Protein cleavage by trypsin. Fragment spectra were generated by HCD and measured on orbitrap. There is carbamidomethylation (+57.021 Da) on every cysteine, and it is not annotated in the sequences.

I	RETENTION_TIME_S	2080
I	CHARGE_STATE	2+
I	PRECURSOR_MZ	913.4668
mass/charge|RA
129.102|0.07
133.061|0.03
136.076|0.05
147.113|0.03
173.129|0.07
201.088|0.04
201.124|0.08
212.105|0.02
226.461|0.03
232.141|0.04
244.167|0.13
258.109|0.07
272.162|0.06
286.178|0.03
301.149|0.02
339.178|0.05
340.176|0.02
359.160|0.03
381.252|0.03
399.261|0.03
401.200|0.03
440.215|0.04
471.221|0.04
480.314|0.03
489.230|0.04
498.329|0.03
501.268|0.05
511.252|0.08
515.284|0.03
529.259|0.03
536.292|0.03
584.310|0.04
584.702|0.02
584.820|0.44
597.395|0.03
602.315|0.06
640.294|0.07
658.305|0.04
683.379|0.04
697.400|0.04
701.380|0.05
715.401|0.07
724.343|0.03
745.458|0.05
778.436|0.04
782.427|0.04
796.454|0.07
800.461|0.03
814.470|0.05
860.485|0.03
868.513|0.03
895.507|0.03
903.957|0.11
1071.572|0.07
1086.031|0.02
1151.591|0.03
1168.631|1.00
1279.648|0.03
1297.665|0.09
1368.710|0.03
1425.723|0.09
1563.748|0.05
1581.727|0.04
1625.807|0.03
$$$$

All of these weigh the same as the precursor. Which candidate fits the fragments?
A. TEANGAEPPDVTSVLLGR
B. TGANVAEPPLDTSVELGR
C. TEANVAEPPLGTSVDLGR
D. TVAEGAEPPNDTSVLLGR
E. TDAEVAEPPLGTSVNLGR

Selected: D, TVAEGAEPPNDTSVLLGR. Per candidate, the matched b and y ions number 2 for A, 1 for B, 1 for C, 16 for D and 1 for E.

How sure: 99%
Fragment matches: 1168.631 (y11) | 584.820 (y11^2) | 244.167 (a3) | 1425.723 (y14) | 1297.665 (y12) | 201.124 (b2) | 511.252 (b6-H2O) | 1071.572 (y10) | 258.109 (AEG internal) | 173.129 (a2) | 640.294 (b7-H2O) | 272.162 (b3) | 501.268 (a6) | 745.458 (y7) | 201.088 (AE internal) | 232.141 (y2) | 658.305 (b7) | 440.215 (b5-H2O) | 1151.591 (y11-NH3) | 1368.710 (y13) | 401.200 (b4) | 860.485 (y8) | 1625.807 (y16) | 536.292 (y10^2) | 1279.648 (y12-H2O) | 529.259 (b6) | 212.105 (PN internal)